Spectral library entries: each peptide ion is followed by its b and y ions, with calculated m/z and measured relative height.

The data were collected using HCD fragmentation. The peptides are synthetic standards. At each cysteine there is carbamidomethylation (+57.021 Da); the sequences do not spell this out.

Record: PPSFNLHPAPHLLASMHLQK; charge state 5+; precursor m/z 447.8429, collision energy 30
147.113(26) (y1);195.113(3) (b2);263.161(12) (y4^2+);275.171(21) (y2)
282.145(3) (b3);328.681(8) (y5^2+);372.197(15) (y6^2+);388.255(42) (y3)
393.222(12) (y10^3+);397.203(45) (b7^2+);399.205(27) (b11^3+);407.716(34) (y7^2+)
425.573(29) (y11^3+);429.213(5) (b4);436.900(17) (b12^3+);445.730(4) (b8^2+)
464.258(23) (y8^2+);474.594(8) (b13^3+);481.248(73) (b9^2+);481.603(19) (y13^3+)
498.273(13) (b14^3+);520.800(12) (y9^2+);525.314(41) (y4);527.284(18) (b15^3+)
529.775(13) (b10^2+);543.256(30) (b5);589.329(16) (y10^2+);598.304(71) (b11^2+)
602.998(3) (y16^3+);637.856(44) (y11^2+);652.021(3) (y17^3+);654.345(10) (b18^3+)
654.846(15) (b12^2+);656.355(81) (y5);673.374(13) (y12^2+);681.031(15) (y18^3+)
721.900(28) (y13^2+);743.387(59) (y6);790.430(14) (y14^2+);793.399(36) (b7)
814.424(100) (y7);927.508(52) (y8);961.489(34) (b9);1040.592(21) (y9)
1274.704(3) (y11)

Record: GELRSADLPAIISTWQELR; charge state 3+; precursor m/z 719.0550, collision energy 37
175.119(20) (y1);288.203(23) (y2);417.246(8) (y3);421.722(5) (b8^2+)
456.257(6) (b4);470.248(17) (b9^2+);505.767(14) (b10^2+);543.289(6) (b5)
545.304(19) (y4);562.309(3) (b11^2+);614.326(2) (b6);657.364(2) (y11^2+)
729.353(76) (b7);731.383(32) (y5);832.431(33) (y6);842.437(62) (b8)
919.463(100) (y7);1010.527(92) (b10);1032.547(51) (y8);1123.611(28) (b11)
1145.631(11) (y9);1216.668(10) (y10);1236.695(2) (b12);1313.721(2) (y11)

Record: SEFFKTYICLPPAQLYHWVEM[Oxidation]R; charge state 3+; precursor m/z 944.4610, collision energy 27
175.119(5) (y1);217.082(12) (b2);322.154(7) (y2);364.150(23) (b3)
437.205(7) (y6^2+);451.197(2) (y3);511.219(5) (b4);550.265(9) (y4)
639.314(5) (b5);736.345(12) (y5);740.361(37) (b6);771.880(100) (y12^2+)
828.422(9) (y13^2+);841.916(5) (b14^2+);873.404(12) (y6);903.425(12) (b7)
908.437(16) (y14^2+);964.979(14) (y15^2+);1016.509(9) (b8);1036.467(9) (y7)
1046.511(19) (y16^2+);1097.035(23) (y17^2+);1149.551(5) (y8);1161.082(9) (y18^2+)
1176.539(5) (b9);1234.616(5) (y19^2+);1289.623(21) (b10);1445.699(7) (y11)
1542.752(26) (y12)

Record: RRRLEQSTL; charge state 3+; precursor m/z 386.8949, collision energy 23
132.102(100) (y1);233.150(24) (y2);235.159(3) (b3^2+);356.222(34) (b5^2+)
420.252(21) (b6^2+);448.240(3) (y4);463.768(21) (b7^2+);514.291(55) (b8^2+)

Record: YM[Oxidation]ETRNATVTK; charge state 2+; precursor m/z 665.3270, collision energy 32
147.113(48) (y1);248.160(100) (y2);311.106(9) (b2);347.229(16) (y3)
440.149(2) (b3);441.692(13) (b7^2+);445.756(7) (y8^2+);448.277(5) (y4)
492.216(14) (b8^2+);510.278(6) (y9^2+);541.750(2) (b9^2+);583.795(9) (y10^2+)
592.274(7) (b10^2+);697.297(2) (b5);811.340(2) (b6);882.377(7) (b7)
890.505(9) (y8);983.425(34) (b8);1082.494(48) (b9);1183.541(20) (b10)

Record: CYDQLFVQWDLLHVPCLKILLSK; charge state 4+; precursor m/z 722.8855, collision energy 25
147.113(14) (y1);234.145(10) (y2);324.101(29) (b2);439.128(19) (b3)
567.187(22) (b4);612.359(25) (y15^3+);654.397(31) (y11^2+);655.045(27) (y16^3+)
680.271(44) (b5);688.068(41) (y17^3+);710.939(20) (y12^2+);737.090(54) (y18^3+)
767.481(12) (y13^2+);774.785(47) (y19^3+);824.995(63) (y14^2+);827.339(34) (b6)
855.814(53) (y21^3+);918.034(100) (y15^2+);926.408(14) (b7);982.064(78) (y16^2+)
1031.598(44) (y17^2+);1054.466(19) (b8);1071.659(29) (y9);1105.132(20) (y18^2+)
1161.674(10) (y19^2+);1170.728(8) (y10)

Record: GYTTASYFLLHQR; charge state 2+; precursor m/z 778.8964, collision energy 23
175.119(28) (y1);221.092(13) (b2);303.178(36) (y2);322.140(18) (b3)
440.236(72) (y3);494.225(14) (b5);553.320(48) (y4);567.806(11) (y9^2+)
581.257(10) (b6);618.330(47) (y10^2+);666.405(26) (y5);668.854(79) (y11^2+)
750.386(15) (y12^2+);813.473(62) (y6);976.536(46) (y7);1004.472(11) (b9)
1063.568(100) (y8);1117.556(14) (b10);1134.605(41) (y9);1235.653(23) (y10)
1254.615(25) (b11);1336.701(11) (y11);1382.674(11) (b12)

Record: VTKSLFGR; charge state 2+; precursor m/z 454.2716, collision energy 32
175.119(10) (y1);201.123(13) (b2);232.140(6) (y2);329.218(1) (b3)
354.214(28) (y6^2+);379.209(15) (y3);404.737(24) (y7^2+);416.250(3) (b4)
492.293(19) (y4);579.325(100) (y5);707.420(45) (y6);808.468(19) (y7)

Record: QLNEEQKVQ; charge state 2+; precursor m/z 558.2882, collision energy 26
147.076(89) (y1);242.150(39) (b2);246.145(27) (y2);374.240(29) (y3)
435.719(6) (b7^2+);437.717(14) (y7^2+);502.298(39) (y4);631.341(51) (y5)
760.384(31) (y6);870.432(8) (b7);874.427(100) (y7);969.500(23) (b8)
987.511(8) (y8)

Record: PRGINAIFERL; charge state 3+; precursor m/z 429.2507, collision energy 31
254.161(2) (b2);269.658(7) (b5^2+);282.661(28) (y4^2+);288.203(6) (y2)
305.177(3) (b6^2+);311.183(2) (b3);339.203(7) (y5^2+);417.246(15) (y3)
424.267(5) (b4);538.310(22) (b5);564.314(100) (y4);609.347(56) (b6)
677.398(13) (y5);722.431(3) (b7);748.435(3) (y6)

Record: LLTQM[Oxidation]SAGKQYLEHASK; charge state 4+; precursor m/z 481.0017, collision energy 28
147.113(9) (y1);221.624(5) (y4^2+);227.175(37) (b2);234.145(8) (y2)
286.145(2) (y5^2+);305.182(10) (y3);342.687(1) (y6^2+);387.540(1) (y10^3+)
424.219(6) (y7^2+);440.230(2) (y12^3+);442.241(15) (y4);488.248(11) (y8^2+)
489.242(12) (y13^3+);531.928(22) (y14^3+);552.296(2) (y9^2+);565.610(100) (y15^3+)
571.283(25) (y5);580.807(15) (y10^2+);603.317(27) (b5);616.325(13) (y11^2+)
659.841(39) (y12^2+);684.367(17) (y6);733.359(96) (y13^2+);797.388(18) (y14^2+)
847.431(19) (y7);847.912(10) (y15^2+);975.489(7) (y8)

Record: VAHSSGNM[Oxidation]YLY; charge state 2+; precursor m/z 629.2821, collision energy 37
171.113(2) (b2);182.081(25) (y1);295.165(12) (y2);308.172(23) (b3)
327.154(11) (b7^2+);395.204(15) (b4);400.671(30) (b8^2+);482.236(5) (b5)
539.257(7) (b6);653.300(100) (b7);719.307(3) (y5);800.336(86) (b8)
963.399(19) (b9)